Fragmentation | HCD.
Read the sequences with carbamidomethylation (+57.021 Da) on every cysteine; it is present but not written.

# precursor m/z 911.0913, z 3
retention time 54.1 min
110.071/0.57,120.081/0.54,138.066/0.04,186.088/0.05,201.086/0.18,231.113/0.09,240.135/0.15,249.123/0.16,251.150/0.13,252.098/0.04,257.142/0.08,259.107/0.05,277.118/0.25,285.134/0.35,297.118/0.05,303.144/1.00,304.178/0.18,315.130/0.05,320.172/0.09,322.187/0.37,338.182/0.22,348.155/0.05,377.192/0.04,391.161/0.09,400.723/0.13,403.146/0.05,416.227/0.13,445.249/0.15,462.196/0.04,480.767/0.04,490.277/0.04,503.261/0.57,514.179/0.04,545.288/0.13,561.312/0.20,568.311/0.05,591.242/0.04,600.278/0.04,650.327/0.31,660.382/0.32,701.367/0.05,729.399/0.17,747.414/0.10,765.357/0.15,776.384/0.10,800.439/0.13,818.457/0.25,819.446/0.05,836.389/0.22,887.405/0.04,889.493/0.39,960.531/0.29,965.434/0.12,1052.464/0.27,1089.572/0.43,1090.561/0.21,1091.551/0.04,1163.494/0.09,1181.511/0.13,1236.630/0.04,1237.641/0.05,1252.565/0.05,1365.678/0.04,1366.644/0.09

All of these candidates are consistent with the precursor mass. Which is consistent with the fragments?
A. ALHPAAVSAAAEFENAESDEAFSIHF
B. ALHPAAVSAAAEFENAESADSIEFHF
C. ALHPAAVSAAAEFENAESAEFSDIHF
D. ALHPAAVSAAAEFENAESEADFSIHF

D, which is ALHPAAVSAAAEFENAESEADFSIHF. Matched b and y ions per candidate: 22 for A, 19 for B, 21 for C and 24 for D.

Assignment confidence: secure
Identified fragments: 303.144 [y2 +HF], 416.227 [y3 +I], 503.261 [y4 +S], 650.327 [y5 +F], 765.357 [y6 +D], 836.389 [y7 +A], 965.434 [y8 +E], 1052.464 [y9 +S], 1181.511 [y10 +E], 1252.565 [y11 +A], 322.187 [b3 +ALH], 490.277 [b5 +PA], 561.312 [b6 +A], 660.382 [b7 +V], 747.414 [b8 +S], 818.457 [b9 +A], 889.493 [b10 +A], 445.249 [b10++], 960.531 [b11 +A], 480.767 [b11++], 1089.572 [b12 +E], 545.288 [b12++], 1236.630 [b13 +F], 1365.678 [b14 +E], 285.134 [y2-H2O], 1163.494 [y10-H2O], 304.178 [b3-H2O], 729.399 [b8-H2O], 800.439 [b9-H2O], 400.723 [b9-H2O++], 186.088 [internal NA], 201.086 [internal AE], 240.135 [internal PAA], 249.123 [internal EF-CO], 251.150 [internal LH], 259.107 [internal EF-H2O], 277.118 [internal EF], 297.118 [internal ENA-H2O], 315.130 [internal ENA], 320.172 [internal SIH-H2O], 338.182 [internal SIH], 348.155 [internal AEF], 377.192 [internal HPAA], 391.161 [internal FEN], 403.146 [internal SEAD], 462.196 [internal FENA], 110.071 [imm(H)], 120.081 [imm(F)], 1237.641 [b13 iso1]